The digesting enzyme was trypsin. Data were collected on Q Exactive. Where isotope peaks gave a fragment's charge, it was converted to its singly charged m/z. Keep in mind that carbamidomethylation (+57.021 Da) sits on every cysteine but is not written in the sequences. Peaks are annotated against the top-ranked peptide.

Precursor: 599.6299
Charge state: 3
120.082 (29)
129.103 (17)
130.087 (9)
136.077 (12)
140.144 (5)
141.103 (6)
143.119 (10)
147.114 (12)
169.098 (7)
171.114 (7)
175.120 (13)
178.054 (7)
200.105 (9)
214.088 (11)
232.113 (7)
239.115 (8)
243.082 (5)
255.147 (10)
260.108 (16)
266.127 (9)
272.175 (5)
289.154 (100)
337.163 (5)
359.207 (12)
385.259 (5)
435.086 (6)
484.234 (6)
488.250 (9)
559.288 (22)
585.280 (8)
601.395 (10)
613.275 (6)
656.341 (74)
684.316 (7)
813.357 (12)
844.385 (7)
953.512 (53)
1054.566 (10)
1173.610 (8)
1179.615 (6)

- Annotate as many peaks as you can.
  175.120 → y(1)
272.175 → y(2)
359.207 → y(3)
488.250 → y(4)
559.288 → y(5)
656.341 → y(6)
953.512 → y(9)
1054.566 → y(10)
260.108 → b(2)
844.385 → b(7)
255.147 → y(2)-17
1173.610 → y(11)-18
232.113 → a(2)
141.103 → int. PA-28
169.098 → int. PA
200.105 → int. AQ
239.115 → int. HT
266.127 → int. QH
337.163 → int. AQH
484.234 → int. FAQH
120.082 → imm. F

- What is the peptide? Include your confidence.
  VCFAQHTPSLPAESPR (confidence 0.99)